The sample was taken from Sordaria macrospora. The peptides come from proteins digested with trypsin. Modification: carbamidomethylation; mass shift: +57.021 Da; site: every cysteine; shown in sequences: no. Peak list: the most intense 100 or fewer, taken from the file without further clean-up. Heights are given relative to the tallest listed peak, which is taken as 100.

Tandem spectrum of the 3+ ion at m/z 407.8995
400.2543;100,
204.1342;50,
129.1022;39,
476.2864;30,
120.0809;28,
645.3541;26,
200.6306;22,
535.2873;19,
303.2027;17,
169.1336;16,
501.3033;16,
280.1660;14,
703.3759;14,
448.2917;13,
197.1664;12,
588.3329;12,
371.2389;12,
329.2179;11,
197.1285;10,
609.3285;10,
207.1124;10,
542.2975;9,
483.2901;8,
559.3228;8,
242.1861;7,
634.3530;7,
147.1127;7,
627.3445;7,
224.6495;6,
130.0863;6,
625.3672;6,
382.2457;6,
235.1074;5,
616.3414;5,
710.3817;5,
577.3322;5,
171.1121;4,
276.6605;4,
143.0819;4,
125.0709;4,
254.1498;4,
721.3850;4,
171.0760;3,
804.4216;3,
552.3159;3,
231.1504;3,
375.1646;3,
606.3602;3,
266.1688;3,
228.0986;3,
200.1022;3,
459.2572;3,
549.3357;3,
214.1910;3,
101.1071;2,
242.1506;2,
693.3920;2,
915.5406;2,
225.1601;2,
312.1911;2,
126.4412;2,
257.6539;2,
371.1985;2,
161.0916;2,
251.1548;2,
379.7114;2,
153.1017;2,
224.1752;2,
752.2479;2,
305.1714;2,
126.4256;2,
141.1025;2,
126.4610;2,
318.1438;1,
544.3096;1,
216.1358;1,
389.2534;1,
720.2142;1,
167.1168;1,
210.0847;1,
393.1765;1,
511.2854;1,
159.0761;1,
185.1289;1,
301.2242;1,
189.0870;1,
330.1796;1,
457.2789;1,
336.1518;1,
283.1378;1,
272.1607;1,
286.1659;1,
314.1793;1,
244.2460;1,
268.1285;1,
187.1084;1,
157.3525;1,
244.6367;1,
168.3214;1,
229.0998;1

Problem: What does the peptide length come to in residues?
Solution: The peptide is 12 residues long.

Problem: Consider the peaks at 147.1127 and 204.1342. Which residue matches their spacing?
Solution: That is a gap of 57.0215, so it matches glycine (G) (residue mass 57.0215).

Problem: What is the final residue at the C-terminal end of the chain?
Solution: Lysine, symbol K.

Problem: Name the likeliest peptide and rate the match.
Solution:
1. KISFTGSTPVGK 99%

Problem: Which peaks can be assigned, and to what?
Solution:
- 101.1071: a1
- 120.0809: imm(F)
- 129.1022: y1-H2O
- 130.0863: y1-NH3
- 147.1127: y1
- 159.0761: internal TG
- 161.0916: internal ST-CO
- 169.1336: internal PV-CO
- 171.0760: internal ST-H2O
- 187.1084: y2-NH3
- 189.0870: internal ST
- 197.1285: internal PV
- 200.6306: y4 2+
- 204.1342: y2
- 207.1124: internal SF-CO
- 214.1910: a2
- 224.1752: b2-H2O
- 225.1601: b2-NH3
- 235.1074: internal SF
- 242.1506: y5-H2O 2+
- 242.1861: b2
- 251.1548: y5 2+
- 254.1498: internal PVG
- 280.1660: b5-H2O 2+
- 301.2242: a3
- 303.2027: y3
- 312.1911: b3-NH3
- 314.1793: y7-H2O 2+
- 329.2179: b3
- 382.2457: y4-H2O
- 393.1765: internal SFTG
- 400.2543: y4
- 448.2917: a4
- 459.2572: b4-NH3
- 476.2864: b4
- 483.2901: y5-H2O
- 501.3033: y5
- 549.3357: a5
- 559.3228: b5-H2O
- 577.3322: b5
- 588.3329: y6
- 606.3602: a6
- 616.3414: b6-H2O
- 627.3445: y7-H2O
- 634.3530: b6
- 645.3541: y7
- 693.3920: a7
- 703.3759: b7-H2O
- 721.3850: b7
- 804.4216: b8-H2O

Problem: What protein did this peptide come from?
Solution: Succinate-semialdehyde dehydrogenase (SMACR_00212, A0A8S9A7Z7), residues 274 to 285.

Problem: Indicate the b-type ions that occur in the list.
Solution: b2, b3, b4, b5, b6 and b7.